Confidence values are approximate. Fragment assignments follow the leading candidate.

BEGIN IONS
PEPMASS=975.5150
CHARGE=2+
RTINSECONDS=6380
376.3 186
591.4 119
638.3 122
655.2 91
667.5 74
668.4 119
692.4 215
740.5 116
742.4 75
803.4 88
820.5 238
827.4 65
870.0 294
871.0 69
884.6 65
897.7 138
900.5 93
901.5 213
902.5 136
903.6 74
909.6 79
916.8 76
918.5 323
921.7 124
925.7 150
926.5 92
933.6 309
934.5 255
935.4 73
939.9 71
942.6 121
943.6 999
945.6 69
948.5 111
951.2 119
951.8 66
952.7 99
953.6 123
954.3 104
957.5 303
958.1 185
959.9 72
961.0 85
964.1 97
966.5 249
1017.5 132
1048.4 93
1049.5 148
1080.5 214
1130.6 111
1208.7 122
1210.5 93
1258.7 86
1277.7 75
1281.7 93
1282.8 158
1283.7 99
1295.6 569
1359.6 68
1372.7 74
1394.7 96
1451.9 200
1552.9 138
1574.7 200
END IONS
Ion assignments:
y1 376.3
y3 591.4
b6-NH3 638.3
b6 655.2
y4 692.4
b7 742.4
y5-NH3 803.4
y5 820.5
y13 2+ 870.0
y14-H2O 2+ 909.6
y14 2+ 918.5
y6 933.6
precursor-H2O 2+ 966.5
b9 1017.5
y7 1080.5
b10 1130.6
y8 1208.7
b11 1258.7
y9-H2O 1277.7
y9 1295.6
b12 1359.6
y10 1394.7
y11 1451.9
y12 1552.9
b14 1574.7
First choice: NPWTGVSQFLQTSQK(tmt)
Match probability: 99%
Mods: a TMT 6/10/11-plex tag on K15; Chemical formula: C85[13C]4H137N22[15N]O26; Mass error: -2.8 ppm; Explained intensity: 45%; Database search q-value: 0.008; Species: Homo sapiens

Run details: Organism: Homo sapiens. Sample conditions: fraction: 18. Protease for the digest: trypsin. Instrument: Orbitrap Fusion Lumos, CID. Fragment m/z values are accurate only to about 0.5.